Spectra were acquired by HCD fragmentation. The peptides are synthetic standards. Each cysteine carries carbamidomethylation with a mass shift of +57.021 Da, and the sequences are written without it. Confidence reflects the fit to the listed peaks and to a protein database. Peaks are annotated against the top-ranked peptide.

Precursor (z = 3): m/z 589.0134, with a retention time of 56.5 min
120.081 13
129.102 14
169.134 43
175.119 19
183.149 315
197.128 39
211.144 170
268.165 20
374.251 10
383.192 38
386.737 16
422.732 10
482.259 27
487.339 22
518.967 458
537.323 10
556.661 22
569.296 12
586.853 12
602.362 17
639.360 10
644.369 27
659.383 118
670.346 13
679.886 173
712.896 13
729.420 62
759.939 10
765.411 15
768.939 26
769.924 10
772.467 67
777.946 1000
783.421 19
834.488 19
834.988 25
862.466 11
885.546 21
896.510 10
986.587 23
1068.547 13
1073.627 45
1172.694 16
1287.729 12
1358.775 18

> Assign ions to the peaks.
175.12 = y1; 374.25 = y3; 487.34 = y4; 602.36 = y5; 659.38 = y6; 772.47 = y7; 386.74 = y7++; 885.55 = y8; 1073.63 = y10; 537.32 = y10++; 1172.69 = y11; 586.85 = y11++; 1287.73 = y12; 644.37 = y12++; 1358.78 = y13; 679.89 = y13++; 729.42 = y14++; 777.95 = y15++; 518.97 = y15+++; 834.49 = y16++; 556.66 = y16+++; 211.14 = b2; 768.94 = y15-H2O++; 862.47 = b9-H2O; 183.15 = a2; 169.13 = PV-CO internal; 197.13 = PV internal; 268.17 = PVA internal; 383.19 = PVAD internal; 482.26 = PVADV internal; 569.30 = PVADVS internal; 834.99 = y16++ 13C

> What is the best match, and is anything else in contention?
PLPVADVSTLLGDIAKR
Match confidence: firm, 99%